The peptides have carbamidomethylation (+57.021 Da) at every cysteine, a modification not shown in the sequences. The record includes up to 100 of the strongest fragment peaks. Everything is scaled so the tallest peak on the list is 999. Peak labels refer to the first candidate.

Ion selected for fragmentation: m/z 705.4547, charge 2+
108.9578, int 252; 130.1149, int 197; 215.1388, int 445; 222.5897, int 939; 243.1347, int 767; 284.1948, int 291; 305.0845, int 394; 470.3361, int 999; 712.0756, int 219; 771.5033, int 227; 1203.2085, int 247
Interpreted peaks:
470.3361 → y4
771.5033 → y7
243.1347 → b2
215.1388 → a2
284.1948 → IGL internal
Potential peptides:
- LEIGLLTSLPLLK	0.90
Chemical formula: C67H120N14O18
Calculated monoisotopic mass: 1408.8905 Da
Error: +3.1 ppm
Explained intensity: 55%
Cleavages seen: 3 of 12
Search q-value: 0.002
Taxon: Sordaria macrospora
Order taken from the database: L1-E2, I3-L6, T7-L9, P10-K13

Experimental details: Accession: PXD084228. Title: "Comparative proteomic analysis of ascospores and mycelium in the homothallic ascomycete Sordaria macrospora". Sampled organism(s): Sordaria macrospora. Sample conditions: genotype: wild type; medium: SWG medium. The digest was prepared with trypsin. The spectra come from Q Exactive HF, and fragmentation was by HCD.